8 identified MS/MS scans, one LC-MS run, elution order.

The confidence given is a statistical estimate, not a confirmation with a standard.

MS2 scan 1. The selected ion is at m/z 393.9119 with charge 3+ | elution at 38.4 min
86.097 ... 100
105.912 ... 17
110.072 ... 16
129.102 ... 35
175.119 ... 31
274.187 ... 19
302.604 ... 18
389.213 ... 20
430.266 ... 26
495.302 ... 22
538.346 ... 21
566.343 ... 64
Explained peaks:
| m/z | ion |
|---|---|
| 86.097 | imm(L/I) |
| 129.102 | y1-H2O |
| 430.266 | y4 |
| 495.302 | b5 |
| 538.346 | a6 |
| 566.343 | b6 |
Top candidate: RLAPGAIAPSVK (prob. 90%)

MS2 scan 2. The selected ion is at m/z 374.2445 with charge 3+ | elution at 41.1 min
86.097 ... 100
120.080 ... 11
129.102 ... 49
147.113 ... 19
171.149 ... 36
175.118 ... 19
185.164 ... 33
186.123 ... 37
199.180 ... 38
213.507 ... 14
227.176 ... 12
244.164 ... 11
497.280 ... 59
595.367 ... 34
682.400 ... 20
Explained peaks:
| m/z | ion |
|---|---|
| 86.097 | imm(L/I) |
| 175.118 | y1 |
| 186.123 | int. GK |
| 199.180 | a2 |
| 227.176 | b2 |
| 497.280 | y4 |
| 682.400 | y6 |
Top candidate: LLVLGKPQPR (prob. 90%)

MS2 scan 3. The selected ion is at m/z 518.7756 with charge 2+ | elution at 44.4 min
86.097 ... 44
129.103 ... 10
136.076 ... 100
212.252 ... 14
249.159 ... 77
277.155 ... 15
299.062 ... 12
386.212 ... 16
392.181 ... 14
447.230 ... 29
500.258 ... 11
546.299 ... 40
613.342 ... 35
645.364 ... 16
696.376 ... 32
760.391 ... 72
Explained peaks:
| m/z | ion |
|---|---|
| 86.097 | imm(L/I) |
| 136.076 | imm(Y) |
| 249.159 | a2 |
| 277.155 | b2 |
| 392.181 | b3 |
| 447.230 | y5 |
| 546.299 | y6 |
| 645.364 | y7 |
| 760.391 | y8 |
Top candidate: LYDVVASGGR (prob. 90%)

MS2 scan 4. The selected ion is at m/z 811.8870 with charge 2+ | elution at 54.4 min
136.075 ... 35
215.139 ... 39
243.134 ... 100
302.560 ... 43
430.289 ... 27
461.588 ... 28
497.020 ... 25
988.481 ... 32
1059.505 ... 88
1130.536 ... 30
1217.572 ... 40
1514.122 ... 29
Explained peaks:
| m/z | ion |
|---|---|
| 136.075 | imm(Y) |
| 215.139 | a2 |
| 243.134 | b2 |
| 1059.505 | y10 |
| 1130.536 | y11 |
| 1217.572 | y12 |
Top candidate: LEYSAANDAGEVEVR (prob. 90%)

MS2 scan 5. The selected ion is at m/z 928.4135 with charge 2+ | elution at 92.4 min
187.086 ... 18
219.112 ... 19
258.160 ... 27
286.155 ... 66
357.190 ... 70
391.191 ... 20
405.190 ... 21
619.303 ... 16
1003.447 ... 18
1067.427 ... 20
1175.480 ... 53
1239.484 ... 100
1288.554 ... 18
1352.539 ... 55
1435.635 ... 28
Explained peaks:
| m/z | ion |
|---|---|
| 219.112 | int. AF |
| 258.160 | a2 |
| 286.155 | b2 |
| 357.190 | b3 |
| 391.191 | y3 |
| 405.190 | int. WAF |
| 619.303 | y5 |
| 1067.427 | y9 |
| 1175.480 | y11-CH4SO |
| 1239.484 | y11 |
| 1288.554 | y12-CH4SO |
| 1352.539 | y12 |
| 1435.635 | y13-CH4SO |
Top candidate: VWAFLGDGEM(ox)DEVESR (prob. 90%)

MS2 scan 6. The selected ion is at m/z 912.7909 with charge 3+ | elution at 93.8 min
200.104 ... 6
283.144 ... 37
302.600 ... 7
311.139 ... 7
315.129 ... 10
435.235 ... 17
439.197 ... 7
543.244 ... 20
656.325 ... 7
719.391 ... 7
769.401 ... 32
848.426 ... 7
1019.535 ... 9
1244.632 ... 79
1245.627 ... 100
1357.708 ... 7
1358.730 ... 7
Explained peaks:
| m/z | ion |
|---|---|
| 200.104 | int. QA |
| 283.144 | a2 |
| 311.139 | b2 |
| 315.129 | int. QAD |
| 435.235 | y3 |
| 439.197 | b3 |
| 543.244 | int. PSDDK |
| 656.325 | int. PSDDKL |
| 848.426 | y7 |
| 1244.632 | y11 |
| 1245.627 | y11 M+1 |
| 1357.708 | y12 |
Top candidate: YFQADVPSDDKLIPEGIEGQVPYR (prob. 90%)

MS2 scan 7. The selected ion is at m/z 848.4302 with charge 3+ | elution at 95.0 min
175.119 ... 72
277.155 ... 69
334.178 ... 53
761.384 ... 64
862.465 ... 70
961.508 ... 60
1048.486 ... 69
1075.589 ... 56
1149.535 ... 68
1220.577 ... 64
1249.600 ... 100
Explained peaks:
| m/z | ion |
|---|---|
| 175.119 | y1 |
| 277.155 | int. IY |
| 334.178 | int. GIY |
| 761.384 | y6 |
| 862.465 | b8 |
| 1048.486 | y9 |
| 1075.589 | b10 |
| 1149.535 | y10 |
| 1220.577 | y11 |
Top candidate: KTEGIYAVVNFTATSEATQELDR (prob. 90%)

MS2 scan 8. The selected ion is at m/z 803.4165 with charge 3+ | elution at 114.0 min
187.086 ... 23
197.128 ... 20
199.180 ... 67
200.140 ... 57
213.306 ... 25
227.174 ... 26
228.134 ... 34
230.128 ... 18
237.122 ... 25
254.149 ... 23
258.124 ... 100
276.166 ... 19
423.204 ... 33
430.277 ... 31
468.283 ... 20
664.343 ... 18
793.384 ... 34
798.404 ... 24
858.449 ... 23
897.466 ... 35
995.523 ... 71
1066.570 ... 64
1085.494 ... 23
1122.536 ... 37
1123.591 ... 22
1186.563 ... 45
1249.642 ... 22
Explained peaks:
| m/z | ion |
|---|---|
| 199.180 | a2 |
| 227.174 | b2 |
| 254.149 | int. PGV |
| 276.166 | y2 |
| 423.204 | y3 |
| 468.283 | int. PGVTL |
| 664.343 | y5 |
| 793.384 | y6 |
| 1085.494 | y8 |
| 1122.536 | y9-CH4SO |
Top candidate: LLPGVTLSENVVTYEEQIM(ox)TR (prob. 90%)

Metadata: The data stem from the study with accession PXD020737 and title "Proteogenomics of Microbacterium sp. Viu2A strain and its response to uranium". This one is from Microbacterium sp. The sample: strain: Viu2A. Peptides were generated by digestion with trypsin. These spectra were measured on Q Exactive HF.